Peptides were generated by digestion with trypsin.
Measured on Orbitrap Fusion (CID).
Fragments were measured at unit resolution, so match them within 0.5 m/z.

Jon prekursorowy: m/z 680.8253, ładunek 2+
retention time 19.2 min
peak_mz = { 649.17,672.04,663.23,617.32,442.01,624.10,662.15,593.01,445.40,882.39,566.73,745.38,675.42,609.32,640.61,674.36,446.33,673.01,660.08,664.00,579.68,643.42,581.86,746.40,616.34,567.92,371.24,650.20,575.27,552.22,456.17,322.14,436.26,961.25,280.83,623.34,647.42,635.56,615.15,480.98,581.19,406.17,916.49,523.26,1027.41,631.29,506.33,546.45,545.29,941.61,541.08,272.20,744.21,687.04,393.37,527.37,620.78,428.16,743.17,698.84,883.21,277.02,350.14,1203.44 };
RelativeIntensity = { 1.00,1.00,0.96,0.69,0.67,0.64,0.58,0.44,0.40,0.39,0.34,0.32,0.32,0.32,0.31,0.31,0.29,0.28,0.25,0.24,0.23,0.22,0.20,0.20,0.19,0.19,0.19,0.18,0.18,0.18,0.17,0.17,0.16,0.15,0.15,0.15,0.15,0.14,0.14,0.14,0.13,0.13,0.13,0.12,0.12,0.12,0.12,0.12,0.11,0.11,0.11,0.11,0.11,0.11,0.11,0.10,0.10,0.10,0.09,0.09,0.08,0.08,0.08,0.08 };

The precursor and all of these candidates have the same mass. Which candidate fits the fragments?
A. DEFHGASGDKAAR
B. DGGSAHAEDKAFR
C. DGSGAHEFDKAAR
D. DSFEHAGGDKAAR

Pick D, DSFEHAGGDKAAR.

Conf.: 99%
Assigned peaks: 672.04 (precursor-H2O 2+), 617.32 (y6), 442.01 (y9 2+), 445.40 (y4), 882.39 (y9), 745.38 (y8), 674.36 (y7), 746.40 (y8 isotope), 616.34 (b5), 322.14 (a3), 623.34 (y12 2+), 1027.41 (b10-NH3), 506.33 (y10 2+), 744.21 (b7), 883.21 (y9 isotope), 350.14 (b3)